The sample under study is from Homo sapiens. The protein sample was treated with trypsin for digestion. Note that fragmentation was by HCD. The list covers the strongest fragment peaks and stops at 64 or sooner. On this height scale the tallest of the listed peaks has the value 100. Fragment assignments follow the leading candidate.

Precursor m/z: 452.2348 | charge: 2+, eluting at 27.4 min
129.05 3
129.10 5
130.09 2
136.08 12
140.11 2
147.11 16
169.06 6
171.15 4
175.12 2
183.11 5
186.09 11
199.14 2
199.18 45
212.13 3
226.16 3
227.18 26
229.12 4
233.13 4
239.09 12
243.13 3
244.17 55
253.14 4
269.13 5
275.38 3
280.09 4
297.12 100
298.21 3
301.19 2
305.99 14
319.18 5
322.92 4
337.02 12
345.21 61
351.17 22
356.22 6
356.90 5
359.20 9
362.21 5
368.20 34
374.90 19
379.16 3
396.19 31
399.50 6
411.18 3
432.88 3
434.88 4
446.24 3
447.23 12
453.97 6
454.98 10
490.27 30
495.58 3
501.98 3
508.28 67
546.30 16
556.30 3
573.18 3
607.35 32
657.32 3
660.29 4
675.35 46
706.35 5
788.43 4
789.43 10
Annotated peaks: {"297.12": "b(3)", "508.28": "y(4)", "345.21": "y(3)", "244.17": "y(2)", "368.20": "a(4)", "607.35": "y(5)", "396.19": "b(4)", "490.27": "y(4)-18", "147.11": "y(1)", "136.08": "imm Y", "186.09": "internal-GQ", "359.20": "y(6)-18^2+", "169.06": "b(2)", "269.13": "a(3)", "129.10": "y(1)-18", "280.09": "b(3)-17", "226.16": "y(2)-18", "379.16": "b(4)-17", "130.09": "y(1)-17"}
Peptide call: (-17.03)-QGQVYTPK
How sure: near certain, 99%
PTMs: cyclisation to pyroglutamate on the N-terminus | Molecular formula: C41H62N10O13 | Calculated monoisotopic mass: 902.4498 Da | Mass error: +5.8 ppm | From protein: E3 ubiquitin-protein ligase ZSWIM2 (ZSWIM2, Q8NEG5) | Order not shown by the fragments: Q1-G2